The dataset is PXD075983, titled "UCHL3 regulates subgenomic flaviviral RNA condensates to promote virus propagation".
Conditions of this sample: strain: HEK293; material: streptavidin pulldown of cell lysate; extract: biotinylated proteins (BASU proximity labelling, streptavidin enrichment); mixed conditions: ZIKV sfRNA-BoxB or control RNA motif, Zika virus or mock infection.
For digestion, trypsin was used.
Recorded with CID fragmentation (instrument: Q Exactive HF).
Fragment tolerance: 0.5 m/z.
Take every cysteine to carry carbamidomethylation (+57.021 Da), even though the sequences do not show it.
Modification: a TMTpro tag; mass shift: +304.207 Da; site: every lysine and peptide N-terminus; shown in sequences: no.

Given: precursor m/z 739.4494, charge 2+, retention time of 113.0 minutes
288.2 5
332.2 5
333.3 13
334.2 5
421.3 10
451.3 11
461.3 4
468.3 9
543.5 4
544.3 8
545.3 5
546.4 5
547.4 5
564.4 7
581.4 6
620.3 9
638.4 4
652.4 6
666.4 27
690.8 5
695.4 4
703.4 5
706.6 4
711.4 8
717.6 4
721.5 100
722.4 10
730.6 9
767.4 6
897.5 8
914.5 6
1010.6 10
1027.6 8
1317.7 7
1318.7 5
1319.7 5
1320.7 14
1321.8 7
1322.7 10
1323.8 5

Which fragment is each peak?
451.3 y1 | 564.4 y2 | 711.4 y3 | 897.5 y5 | 1010.6 y6 | 468.3 b1 | 581.4 b2 | 638.4 b3 | 767.4 b4 | 914.5 b5 | 1027.6 b6 | 547.4 y2-NH3 | 620.3 b3-H2O | 730.6 precursor-H2O^2

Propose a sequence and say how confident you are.
YLGEFLK (confidence 0.99)

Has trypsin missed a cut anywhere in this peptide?
Zero.

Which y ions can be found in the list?
y1, y2, y3, y5 and y6.